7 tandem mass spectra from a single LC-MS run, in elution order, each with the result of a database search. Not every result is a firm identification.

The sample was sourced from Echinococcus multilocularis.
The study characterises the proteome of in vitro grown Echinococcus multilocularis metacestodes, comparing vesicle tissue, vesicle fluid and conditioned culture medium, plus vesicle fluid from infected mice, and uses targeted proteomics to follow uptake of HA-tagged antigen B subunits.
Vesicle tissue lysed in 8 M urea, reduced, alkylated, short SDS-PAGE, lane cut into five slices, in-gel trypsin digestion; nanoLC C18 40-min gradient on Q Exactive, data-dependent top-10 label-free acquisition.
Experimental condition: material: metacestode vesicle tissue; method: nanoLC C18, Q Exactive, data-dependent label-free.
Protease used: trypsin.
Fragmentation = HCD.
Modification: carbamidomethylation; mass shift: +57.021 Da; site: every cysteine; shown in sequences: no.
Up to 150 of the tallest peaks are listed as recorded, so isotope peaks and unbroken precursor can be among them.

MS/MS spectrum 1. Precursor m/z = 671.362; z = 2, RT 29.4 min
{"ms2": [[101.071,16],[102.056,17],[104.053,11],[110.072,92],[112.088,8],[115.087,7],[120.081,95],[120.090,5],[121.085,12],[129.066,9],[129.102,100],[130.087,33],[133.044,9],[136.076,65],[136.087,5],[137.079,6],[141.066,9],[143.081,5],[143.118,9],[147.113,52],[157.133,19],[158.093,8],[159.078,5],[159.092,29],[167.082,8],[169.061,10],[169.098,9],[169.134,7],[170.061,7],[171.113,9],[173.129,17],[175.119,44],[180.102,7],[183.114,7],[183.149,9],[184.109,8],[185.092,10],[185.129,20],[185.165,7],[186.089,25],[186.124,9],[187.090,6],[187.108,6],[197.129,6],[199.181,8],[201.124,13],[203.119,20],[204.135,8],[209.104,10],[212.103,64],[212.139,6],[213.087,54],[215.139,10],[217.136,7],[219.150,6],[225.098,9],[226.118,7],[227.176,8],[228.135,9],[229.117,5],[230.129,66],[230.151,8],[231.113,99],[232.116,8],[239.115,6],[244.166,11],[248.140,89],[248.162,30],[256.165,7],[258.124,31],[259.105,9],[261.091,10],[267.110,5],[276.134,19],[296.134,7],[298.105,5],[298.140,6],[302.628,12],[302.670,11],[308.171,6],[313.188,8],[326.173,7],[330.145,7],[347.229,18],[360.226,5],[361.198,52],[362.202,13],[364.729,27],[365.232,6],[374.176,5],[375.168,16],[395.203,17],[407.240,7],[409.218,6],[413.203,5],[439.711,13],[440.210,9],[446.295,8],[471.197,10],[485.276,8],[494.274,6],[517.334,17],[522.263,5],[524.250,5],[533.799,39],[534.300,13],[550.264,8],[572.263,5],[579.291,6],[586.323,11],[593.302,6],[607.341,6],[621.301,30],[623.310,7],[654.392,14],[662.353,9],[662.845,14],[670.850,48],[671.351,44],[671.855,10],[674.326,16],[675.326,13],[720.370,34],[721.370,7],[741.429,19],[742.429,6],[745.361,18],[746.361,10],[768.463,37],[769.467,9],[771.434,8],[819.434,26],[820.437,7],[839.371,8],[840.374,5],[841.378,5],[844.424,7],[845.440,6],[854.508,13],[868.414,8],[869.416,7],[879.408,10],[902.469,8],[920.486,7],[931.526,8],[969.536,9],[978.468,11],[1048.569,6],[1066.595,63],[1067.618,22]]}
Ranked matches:
#1 QFPDLSHAVVTK [99%]
Monoisotopic mass: 1340.7089 Da
Bonds covered: 10 of 11
Protein's organism: Echinococcus multilocularis
Peak identities: 101.071 (a1+), 110.072 (Imm-H), 120.081 (Imm-F), 121.085 (Imm-F isotope), 129.102 (y1-H2O+), 130.087 (y1-NH3+), 147.113 (y1+), 230.151 (y2-H2O+), 248.140 (a2+), 248.162 (y2+), 258.124 (b2-H2O+), 259.105 (b2-NH3+), 276.134 (b2+), 296.134 (SHA internal), 308.171 (HAV internal), 326.173 (PDL internal), 347.229 (y3+), 395.203 (SHAV internal), 407.240 (HAVV internal), 409.218 (LSHA internal), 413.203 (b7++), 439.711 (b8-H2O++), 440.210 (b8-H2O++ isotope), 446.295 (y4+), 485.276 (y9++), 517.334 (y5+), 533.799 (y10++), 534.300 (y10++ isotope), 550.264 (PDLSH internal), 621.301 (PDLSHA internal), 654.392 (y6+), 662.353 (parent-H2O++), 662.845 (parent-NH3++), 741.429 (y7+), 742.429 (y7+ isotope), 854.508 (y8+), 969.536 (y9+), 978.468 (b9-NH3+), 1048.569 (y10-H2O+), 1066.595 (y10+)

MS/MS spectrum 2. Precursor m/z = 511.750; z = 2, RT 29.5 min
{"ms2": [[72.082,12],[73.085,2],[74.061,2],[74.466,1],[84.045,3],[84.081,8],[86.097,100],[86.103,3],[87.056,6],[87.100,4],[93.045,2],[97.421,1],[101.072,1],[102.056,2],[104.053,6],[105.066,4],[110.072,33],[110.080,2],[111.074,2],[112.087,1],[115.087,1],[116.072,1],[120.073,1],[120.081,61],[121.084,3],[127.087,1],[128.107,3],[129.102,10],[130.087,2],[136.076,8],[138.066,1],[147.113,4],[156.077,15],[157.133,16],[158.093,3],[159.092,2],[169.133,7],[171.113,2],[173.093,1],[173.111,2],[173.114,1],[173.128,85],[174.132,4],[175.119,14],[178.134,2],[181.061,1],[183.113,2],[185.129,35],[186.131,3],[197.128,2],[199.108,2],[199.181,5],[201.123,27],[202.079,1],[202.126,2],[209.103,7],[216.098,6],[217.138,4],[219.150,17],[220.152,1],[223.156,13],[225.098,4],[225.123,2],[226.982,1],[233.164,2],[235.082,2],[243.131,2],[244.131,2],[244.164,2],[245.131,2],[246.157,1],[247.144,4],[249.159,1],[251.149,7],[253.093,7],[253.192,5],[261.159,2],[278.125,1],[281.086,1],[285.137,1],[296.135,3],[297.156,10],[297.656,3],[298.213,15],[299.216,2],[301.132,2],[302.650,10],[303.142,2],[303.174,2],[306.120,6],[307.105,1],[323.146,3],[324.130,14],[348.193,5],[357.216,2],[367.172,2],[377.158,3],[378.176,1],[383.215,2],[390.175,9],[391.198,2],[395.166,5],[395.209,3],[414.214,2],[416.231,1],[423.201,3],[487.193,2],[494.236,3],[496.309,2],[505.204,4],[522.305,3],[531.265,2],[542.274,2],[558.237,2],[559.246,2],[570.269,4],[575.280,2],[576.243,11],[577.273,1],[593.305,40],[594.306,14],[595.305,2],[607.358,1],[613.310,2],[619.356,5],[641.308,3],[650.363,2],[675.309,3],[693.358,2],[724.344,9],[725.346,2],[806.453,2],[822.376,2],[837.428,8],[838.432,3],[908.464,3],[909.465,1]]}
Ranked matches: unassigned
Part of the spectrum fits: LALMPTGYR, charge 2, m/z 511.28; its peaks: 175.119 (y1+), 185.129 (b2+), 298.213 (b3+), 593.305 (y5+), 724.344 (y6+), 837.428 (y7+), 908.464 (y8+)

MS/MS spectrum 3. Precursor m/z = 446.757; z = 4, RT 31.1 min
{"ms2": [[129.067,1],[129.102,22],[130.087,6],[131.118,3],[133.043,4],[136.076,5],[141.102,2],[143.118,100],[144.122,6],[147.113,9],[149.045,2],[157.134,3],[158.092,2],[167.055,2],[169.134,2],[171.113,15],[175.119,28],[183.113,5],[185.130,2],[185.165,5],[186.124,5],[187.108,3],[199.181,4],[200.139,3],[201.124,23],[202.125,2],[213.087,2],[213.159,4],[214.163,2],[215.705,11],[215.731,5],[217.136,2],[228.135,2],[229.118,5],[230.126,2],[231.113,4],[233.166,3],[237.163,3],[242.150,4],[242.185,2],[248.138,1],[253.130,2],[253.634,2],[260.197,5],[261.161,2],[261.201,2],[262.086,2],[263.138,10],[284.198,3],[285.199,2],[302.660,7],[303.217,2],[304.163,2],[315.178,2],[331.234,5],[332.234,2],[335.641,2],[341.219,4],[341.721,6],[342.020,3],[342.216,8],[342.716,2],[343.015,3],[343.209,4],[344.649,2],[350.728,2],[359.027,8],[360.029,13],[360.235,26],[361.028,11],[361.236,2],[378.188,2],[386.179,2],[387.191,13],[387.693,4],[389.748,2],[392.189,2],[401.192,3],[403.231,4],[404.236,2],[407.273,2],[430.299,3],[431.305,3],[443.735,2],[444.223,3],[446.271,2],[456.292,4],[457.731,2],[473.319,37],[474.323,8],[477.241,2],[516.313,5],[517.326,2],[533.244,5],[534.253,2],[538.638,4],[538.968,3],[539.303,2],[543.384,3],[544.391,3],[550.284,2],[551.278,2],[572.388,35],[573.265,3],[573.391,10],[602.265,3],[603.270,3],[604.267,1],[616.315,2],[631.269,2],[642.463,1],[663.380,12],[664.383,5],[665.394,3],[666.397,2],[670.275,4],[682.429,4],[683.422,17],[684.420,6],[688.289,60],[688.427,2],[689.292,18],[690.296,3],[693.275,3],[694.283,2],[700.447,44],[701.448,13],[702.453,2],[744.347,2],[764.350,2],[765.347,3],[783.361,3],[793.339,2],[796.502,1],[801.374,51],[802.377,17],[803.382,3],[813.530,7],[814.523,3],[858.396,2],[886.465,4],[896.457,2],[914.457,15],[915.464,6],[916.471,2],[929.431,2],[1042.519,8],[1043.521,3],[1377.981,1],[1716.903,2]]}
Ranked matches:
#1 GLGTREEDIIQVIGKR [99%]
Monoisotopic mass: 1782.9952 Da
Bonds covered: 10 of 15
Protein's organism: Echinococcus multilocularis
Peak identities: 143.118 (a2+), 144.122 (a2+ isotope), 158.092 (y1-NH3+), 171.113 (b2+), 175.119 (y1+), 185.165 (VI-CO internal), 186.124 (GK internal), 200.139 (a3+), 201.124 (DI-CO internal), 202.125 (DI-CO internal isotope), 213.159 (VI internal), 228.135 (b3+), 229.118 (DI internal), 237.163 (y4++), 242.150 (IQ internal), 303.217 (y2+), 315.178 (GTR internal), 341.219 (IQV internal), 342.216 (y6-NH3++), 342.716 (y6-NH3++ isotope), 343.209 (y3-NH3+), 350.728 (y6++), 360.235 (y3+), 361.236 (y3+ isotope), 407.273 (y7++), 444.223 (GTRE internal), 456.292 (y4-NH3+), 473.319 (y4+), 474.323 (y4+ isotope), 477.241 (b9-H2O++), 538.638 (y14+++), 538.968 (y14+++ isotope), 539.303 (y14+++ 2nd isotope), 572.388 (y5+), 573.391 (y5+ isotope), 683.422 (y6-NH3+), 684.420 (y6-NH3+ isotope), 700.447 (y6+), 701.448 (y6+ isotope), 702.453 (y6+ 2nd isotope), 796.502 (y7-NH3+), 813.530 (y7+), 858.396 (b8+)
Looks chimeric with: NRDFCVIVALK, charge 3, m/z 445.58; its peaks: 147.113 (y1+), 260.197 (y2+), 331.234 (y3+), 386.179 (b3+), 430.299 (y4+), 533.244 (b4+), 543.384 (y5+), 693.275 (b5+)

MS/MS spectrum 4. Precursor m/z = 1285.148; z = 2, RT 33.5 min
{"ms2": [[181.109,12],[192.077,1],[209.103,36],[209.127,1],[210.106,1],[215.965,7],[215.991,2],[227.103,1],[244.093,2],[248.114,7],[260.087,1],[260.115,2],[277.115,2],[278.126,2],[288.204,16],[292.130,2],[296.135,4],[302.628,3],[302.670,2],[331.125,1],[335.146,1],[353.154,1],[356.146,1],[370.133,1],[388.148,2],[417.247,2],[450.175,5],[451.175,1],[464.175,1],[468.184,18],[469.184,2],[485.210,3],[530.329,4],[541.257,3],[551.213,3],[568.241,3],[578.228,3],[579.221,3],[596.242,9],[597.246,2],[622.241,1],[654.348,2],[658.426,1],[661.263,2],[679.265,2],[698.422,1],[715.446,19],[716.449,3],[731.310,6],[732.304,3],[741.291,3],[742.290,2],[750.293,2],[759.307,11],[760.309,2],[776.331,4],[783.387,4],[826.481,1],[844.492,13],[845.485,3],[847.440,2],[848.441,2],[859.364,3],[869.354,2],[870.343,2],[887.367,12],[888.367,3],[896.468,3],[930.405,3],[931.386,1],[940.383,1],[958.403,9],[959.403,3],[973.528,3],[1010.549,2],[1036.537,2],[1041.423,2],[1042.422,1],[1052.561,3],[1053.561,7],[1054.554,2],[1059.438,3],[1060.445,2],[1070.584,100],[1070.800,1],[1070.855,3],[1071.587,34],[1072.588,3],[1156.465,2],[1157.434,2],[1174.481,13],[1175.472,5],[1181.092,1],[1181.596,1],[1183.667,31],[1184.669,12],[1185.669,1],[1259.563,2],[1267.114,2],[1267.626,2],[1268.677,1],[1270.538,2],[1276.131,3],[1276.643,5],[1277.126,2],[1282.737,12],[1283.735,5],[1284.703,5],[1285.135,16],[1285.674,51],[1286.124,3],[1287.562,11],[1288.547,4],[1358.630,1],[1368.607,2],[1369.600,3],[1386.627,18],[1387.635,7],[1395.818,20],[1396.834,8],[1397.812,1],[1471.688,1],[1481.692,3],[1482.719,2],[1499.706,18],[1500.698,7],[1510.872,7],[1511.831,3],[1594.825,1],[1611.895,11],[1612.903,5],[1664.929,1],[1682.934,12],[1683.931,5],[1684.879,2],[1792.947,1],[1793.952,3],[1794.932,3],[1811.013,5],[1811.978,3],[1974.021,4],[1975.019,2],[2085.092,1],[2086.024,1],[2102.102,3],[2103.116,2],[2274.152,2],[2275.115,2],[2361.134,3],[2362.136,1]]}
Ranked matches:
#1 HASGDQYQATDLVIPEEGKLELR [99%]
Monoisotopic mass: 2568.2820 Da
Bonds covered: 20 of 22
Peak identities: 181.109 (a2+), 209.103 (b2+), 210.106 (b2+ isotope), 227.103 (PE internal), 244.093 (DQ internal), 260.087 (SGD internal), 278.126 (b3-H2O+), 288.204 (y2+), 292.130 (QY internal), 296.135 (b3+), 331.125 (ASGD internal), 335.146 (b4-H2O+), 353.154 (b4+), 356.146 (PEE internal), 388.148 (SGDQ internal), 417.247 (y3+), 450.175 (b5-H2O+), 451.175 (b5-H2O+ isotope), 464.175 (GDQY internal), 468.184 (b5+), 469.184 (b5+ isotope), 530.329 (y4+), 578.228 (b6-H2O+), 579.221 (b6-NH3+), 596.242 (b6+), 597.246 (b6+ isotope), 654.348 (PEEGKL internal), 658.426 (y5+), 698.422 (y12++), 715.446 (y6+), 716.449 (y6+ isotope), 731.310 (a7+), 741.291 (b7-H2O+), 742.290 (b7-H2O+ isotope), 759.307 (b7+), 760.309 (b7+ isotope), 826.481 (y7-H2O+), 844.492 (y7+), 859.364 (a8+), 869.354 (b8-H2O+), 870.343 (b8-NH3+), 887.367 (b8+), 888.367 (b8+ isotope), 930.405 (a9+), 940.383 (b9-H2O+), 958.403 (b9+), 959.403 (b9+ isotope), 973.528 (y8+), 1053.561 (y9-NH3+), 1059.438 (b10+), 1060.445 (b10+ isotope), 1070.584 (y9+), 1071.587 (y9+ isotope), 1072.588 (y9+ 2nd isotope), 1156.465 (b11-H2O+), 1174.481 (b11+), 1181.092 (y21++), 1181.596 (y21++ isotope), 1183.667 (y10+), 1184.669 (y10+ isotope), 1185.669 (y10+ 2nd isotope), 1259.563 (a12+), 1270.538 (b12-NH3+), 1276.131 (parent-H2O++), 1276.643 (parent-H2O++ isotope), 1282.737 (y11+), 1283.735 (y11+ isotope), 1287.562 (b12+), 1358.630 (a13+), 1368.607 (b13-H2O+), 1369.600 (b13-NH3+), 1386.627 (b13+), 1387.635 (b13+ isotope), 1395.818 (y12+), 1396.834 (y12+ isotope), 1481.692 (b14-H2O+), 1499.706 (b14+), 1500.698 (b14+ isotope), 1611.895 (y14+), 1612.903 (y14+ isotope), 1664.929 (y15-H2O+), 1682.934 (y15+), 1683.931 (y15+ isotope), 1793.952 (y16-NH3+), 2085.092 (y18-NH3+), 2102.102 (y18+), 2103.116 (y18+ isotope), 2274.152 (y20+)

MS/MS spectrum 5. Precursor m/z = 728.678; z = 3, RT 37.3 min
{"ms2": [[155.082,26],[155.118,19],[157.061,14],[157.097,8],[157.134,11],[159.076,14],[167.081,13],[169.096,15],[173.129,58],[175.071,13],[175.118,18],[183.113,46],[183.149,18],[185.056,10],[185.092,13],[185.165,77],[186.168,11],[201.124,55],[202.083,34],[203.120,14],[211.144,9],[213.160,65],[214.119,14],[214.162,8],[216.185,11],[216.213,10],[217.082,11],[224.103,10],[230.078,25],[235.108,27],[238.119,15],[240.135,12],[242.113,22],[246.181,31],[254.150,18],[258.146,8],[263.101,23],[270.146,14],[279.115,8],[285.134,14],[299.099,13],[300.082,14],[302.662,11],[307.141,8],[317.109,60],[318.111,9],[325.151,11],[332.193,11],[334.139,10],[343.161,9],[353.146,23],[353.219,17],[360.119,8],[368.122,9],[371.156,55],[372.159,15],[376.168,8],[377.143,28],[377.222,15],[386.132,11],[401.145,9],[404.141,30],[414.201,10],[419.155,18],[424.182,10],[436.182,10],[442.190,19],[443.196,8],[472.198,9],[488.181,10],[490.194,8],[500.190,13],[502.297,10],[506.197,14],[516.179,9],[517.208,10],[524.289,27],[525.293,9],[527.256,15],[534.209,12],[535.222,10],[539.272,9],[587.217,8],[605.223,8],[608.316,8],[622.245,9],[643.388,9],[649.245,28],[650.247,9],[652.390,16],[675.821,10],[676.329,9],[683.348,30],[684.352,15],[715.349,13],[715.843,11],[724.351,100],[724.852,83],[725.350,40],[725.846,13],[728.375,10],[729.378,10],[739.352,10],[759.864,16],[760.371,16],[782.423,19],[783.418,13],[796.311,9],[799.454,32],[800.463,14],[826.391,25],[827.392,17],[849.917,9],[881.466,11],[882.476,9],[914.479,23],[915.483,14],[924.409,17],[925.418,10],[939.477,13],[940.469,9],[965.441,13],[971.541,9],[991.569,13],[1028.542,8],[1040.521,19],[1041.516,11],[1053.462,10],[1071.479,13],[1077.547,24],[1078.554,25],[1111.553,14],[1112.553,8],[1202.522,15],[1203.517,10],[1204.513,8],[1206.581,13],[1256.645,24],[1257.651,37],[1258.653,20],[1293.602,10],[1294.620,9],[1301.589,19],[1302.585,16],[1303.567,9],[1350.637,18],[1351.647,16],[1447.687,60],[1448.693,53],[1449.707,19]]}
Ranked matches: none found

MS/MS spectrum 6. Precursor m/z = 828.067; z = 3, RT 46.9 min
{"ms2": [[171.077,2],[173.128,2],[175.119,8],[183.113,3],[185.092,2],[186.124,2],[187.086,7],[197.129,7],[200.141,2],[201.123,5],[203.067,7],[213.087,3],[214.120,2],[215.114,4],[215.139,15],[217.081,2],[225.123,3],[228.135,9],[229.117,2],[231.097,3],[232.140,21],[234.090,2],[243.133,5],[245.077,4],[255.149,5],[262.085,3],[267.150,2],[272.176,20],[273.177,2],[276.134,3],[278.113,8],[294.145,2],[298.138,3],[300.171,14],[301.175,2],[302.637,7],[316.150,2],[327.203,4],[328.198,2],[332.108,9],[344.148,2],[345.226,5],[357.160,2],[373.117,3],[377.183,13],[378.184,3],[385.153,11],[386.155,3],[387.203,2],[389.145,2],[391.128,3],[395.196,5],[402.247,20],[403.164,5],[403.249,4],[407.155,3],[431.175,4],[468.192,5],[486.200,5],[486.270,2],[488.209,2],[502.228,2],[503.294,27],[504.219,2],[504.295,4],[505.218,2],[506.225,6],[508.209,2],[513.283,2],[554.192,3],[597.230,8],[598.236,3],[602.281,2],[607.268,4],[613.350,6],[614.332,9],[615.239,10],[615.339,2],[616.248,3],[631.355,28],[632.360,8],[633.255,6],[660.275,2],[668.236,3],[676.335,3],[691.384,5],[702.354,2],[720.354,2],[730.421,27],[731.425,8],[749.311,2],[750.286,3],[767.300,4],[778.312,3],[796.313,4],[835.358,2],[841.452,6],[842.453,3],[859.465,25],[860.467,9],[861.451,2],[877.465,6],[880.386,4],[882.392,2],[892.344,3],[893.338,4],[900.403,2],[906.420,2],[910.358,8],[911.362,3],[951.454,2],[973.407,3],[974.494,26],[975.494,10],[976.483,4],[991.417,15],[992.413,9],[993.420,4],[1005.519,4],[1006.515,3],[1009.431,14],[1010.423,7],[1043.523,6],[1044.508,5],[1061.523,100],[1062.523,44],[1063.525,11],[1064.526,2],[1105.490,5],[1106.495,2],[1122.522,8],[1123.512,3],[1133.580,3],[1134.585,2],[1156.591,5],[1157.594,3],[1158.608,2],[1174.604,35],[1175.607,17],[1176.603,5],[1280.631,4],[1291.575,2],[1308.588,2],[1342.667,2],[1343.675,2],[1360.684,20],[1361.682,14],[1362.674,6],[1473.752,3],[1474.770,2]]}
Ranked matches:
#1 ELCTEYNVLWISDEVQTGLGR [99%]
Monoisotopic mass: 2481.1846 Da
Bonds covered: 19 of 20
Protein's organism: Echinococcus multilocularis
Peak identities: 173.128 (IS-CO internal), 175.119 (y1+), 183.113 (IS-H2O internal), 186.124 (NV-CO internal), 200.141 (VQ-CO internal), 201.123 (IS internal), 203.067 (SD internal), 213.087 (TE-H2O internal), 214.120 (NV internal), 215.114 (y2-NH3+), 215.139 (a2+), 217.081 (DE-CO internal), 225.123 (b2-H2O+), 228.135 (VQ internal), 229.117 (EV internal), 231.097 (TE internal), 232.140 (y2+), 234.090 (CT-CO internal), 243.133 (b2+), 245.077 (DE internal), 262.085 (CT internal), 272.176 (LW-CO internal), 273.177 (LW-CO internal isotope), 278.113 (YN internal), 298.138 (ISD-H2O internal), 300.171 (LW internal), 301.175 (LW internal isotope), 316.150 (ISD internal), 327.203 (NVL internal), 328.198 (y3-NH3+), 332.108 (SDE internal), 344.148 (DEV internal), 345.226 (y3+), 373.117 (CTE-H2O internal), 377.183 (YNV internal), 378.184 (YNV internal isotope), 385.153 (b3-H2O+), 386.155 (b3-H2O+ isotope), 387.203 (WIS internal), 389.145 (EYN-H2O internal), 391.128 (CTE internal), 402.247 (y4+), 403.164 (b3+), 403.249 (y4+ isotope), 407.155 (EYN internal), 431.175 (SDEV internal), 486.200 (b4-H2O+), 486.270 (y5-NH3+), 502.228 (WISD internal), 503.294 (y5+), 504.219 (b4+), 504.295 (y5+ isotope), 506.225 (EYNV internal), 513.283 (NVLW internal), 554.192 (CTEY internal), 613.350 (y6-H2O+), 614.332 (y6-NH3+), 615.239 (b5-H2O+), 615.339 (y6-NH3+ isotope), 616.248 (b5-H2O+ isotope), 631.355 (y6+), 632.360 (y6+ isotope), 633.255 (b5+), 730.421 (y7+), 731.425 (y7+ isotope), 778.312 (b6-H2O+), 796.313 (b6+), 841.452 (y8-H2O+), 842.453 (y8-H2O+ isotope), 859.465 (y8+), 860.467 (y8+ isotope), 892.344 (b7-H2O+), 893.338 (b7-NH3+), 910.358 (b7+), 911.362 (b7+ isotope), 974.494 (y9+), 975.494 (y9+ isotope), 991.417 (b8-H2O+), 992.413 (b8-H2O+ isotope), 993.420 (b8-H2O+ 2nd isotope), 1009.431 (b8+), 1043.523 (y10-H2O+), 1044.508 (y10-NH3+), 1061.523 (y10+), 1062.523 (y10+ isotope), 1063.525 (y10+ 2nd isotope), 1064.526 (y10+ 3rd isotope), 1105.490 (b9-NH3+), 1106.495 (b9-NH3+ isotope), 1122.522 (b9+), 1156.591 (y11-H2O+), 1157.594 (y11-H2O+ isotope), 1174.604 (y11+), 1175.607 (y11+ isotope), 1176.603 (y11+ 2nd isotope), 1291.575 (b10-NH3+), 1308.588 (b10+), 1342.667 (y12-H2O+), 1343.675 (y12-NH3+), 1360.684 (y12+), 1361.682 (y12+ isotope), 1362.674 (y12+ 2nd isotope), 1473.752 (y13+)

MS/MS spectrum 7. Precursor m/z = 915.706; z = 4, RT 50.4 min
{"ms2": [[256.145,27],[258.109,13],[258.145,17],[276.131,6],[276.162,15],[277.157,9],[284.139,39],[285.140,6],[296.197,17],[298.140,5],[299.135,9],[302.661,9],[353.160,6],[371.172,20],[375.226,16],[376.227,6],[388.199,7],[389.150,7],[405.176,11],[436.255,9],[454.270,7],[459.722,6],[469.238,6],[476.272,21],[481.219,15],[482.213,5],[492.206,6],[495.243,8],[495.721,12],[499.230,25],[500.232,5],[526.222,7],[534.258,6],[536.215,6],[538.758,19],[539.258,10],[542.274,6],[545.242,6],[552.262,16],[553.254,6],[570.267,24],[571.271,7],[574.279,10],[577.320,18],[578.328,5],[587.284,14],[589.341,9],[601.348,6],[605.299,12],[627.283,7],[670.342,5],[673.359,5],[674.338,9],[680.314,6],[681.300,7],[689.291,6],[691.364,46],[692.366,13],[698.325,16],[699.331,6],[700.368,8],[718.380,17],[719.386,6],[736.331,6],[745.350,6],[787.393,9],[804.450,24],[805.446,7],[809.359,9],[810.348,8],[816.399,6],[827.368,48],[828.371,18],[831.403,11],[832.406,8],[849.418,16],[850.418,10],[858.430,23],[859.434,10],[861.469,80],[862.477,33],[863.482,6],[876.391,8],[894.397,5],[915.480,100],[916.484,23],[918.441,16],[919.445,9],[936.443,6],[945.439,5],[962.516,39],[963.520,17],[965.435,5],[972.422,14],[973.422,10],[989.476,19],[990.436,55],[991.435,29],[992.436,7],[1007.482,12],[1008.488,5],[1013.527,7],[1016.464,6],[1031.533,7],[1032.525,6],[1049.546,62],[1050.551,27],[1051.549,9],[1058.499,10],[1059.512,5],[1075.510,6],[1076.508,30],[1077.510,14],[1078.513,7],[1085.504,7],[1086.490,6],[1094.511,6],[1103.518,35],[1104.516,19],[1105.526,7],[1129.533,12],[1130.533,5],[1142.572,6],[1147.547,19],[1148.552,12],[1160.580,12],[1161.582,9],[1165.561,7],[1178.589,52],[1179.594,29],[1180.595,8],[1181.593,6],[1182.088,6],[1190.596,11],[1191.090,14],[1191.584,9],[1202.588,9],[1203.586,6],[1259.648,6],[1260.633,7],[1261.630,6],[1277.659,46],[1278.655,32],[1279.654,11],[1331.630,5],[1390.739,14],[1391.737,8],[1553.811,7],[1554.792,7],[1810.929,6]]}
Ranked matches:
#1 ITVFQEMSASAVPW(+15.99)SQAGAEYIVESTGINTTVEK [75%]
#2 ITVFQEMSASAVP(+15.99)WSQAGAEYIVESTGINTTVEK [10%]
Protein's organism: Echinococcus multilocularis
Peak identities for the first candidate: 258.109 (QE internal), 258.145 (y2-H2O+), 277.157 (YI internal), 296.197 (b3-H2O+), 375.226 (y3+), 376.227 (y3+ isotope), 389.150 (QEM internal), 405.176 (FQE internal), 476.272 (y4+), 536.215 (FQEM internal), 577.320 (y5+), 578.328 (y5+ isotope), 589.341 (b5+), 673.359 (y6-H2O+), 674.338 (y6-NH3+), 691.364 (y6+), 692.366 (y6+ isotope), 700.368 (b6-H2O+), 718.380 (b6+), 719.386 (b6+ isotope), 804.450 (y7+), 805.446 (y7+ isotope), 831.403 (b7-H2O+), 832.406 (b7-H2O+ isotope), 849.418 (b7+), 850.418 (b7+ isotope), 861.469 (y8+), 862.477 (y8+ isotope), 863.482 (y8+ 2nd isotope), 918.441 (b8-H2O+), 919.445 (b8-H2O+ isotope), 936.443 (b8+), 962.516 (y9+), 963.520 (y9+ isotope), 989.476 (b9-H2O+), 1007.482 (b9+), 1008.488 (b9+ isotope), 1031.533 (y10-H2O+), 1049.546 (y10+), 1050.551 (y10+ isotope), 1051.549 (y10+ 2nd isotope), 1076.508 (b10-H2O+), 1077.510 (b10-H2O+ isotope), 1078.513 (b10-H2O+ 2nd isotope), 1094.511 (b10+), 1147.547 (b11-H2O+), 1148.552 (b11-H2O+ isotope), 1160.580 (y11-H2O+), 1161.582 (y11-H2O+ isotope), 1165.561 (b11+), 1178.589 (y11+), 1179.594 (y11+ isotope), 1180.595 (y11+ 2nd isotope), 1181.593 (y11+ 3rd isotope), 1259.648 (y12-H2O+), 1260.633 (y12-NH3+), 1261.630 (y12-NH3+ isotope), 1277.659 (y12+), 1278.655 (y12+ isotope), 1279.654 (y12+ 2nd isotope), 1390.739 (y13+), 1391.737 (y13+ isotope), 1553.811 (y14+), 1810.929 (y17+)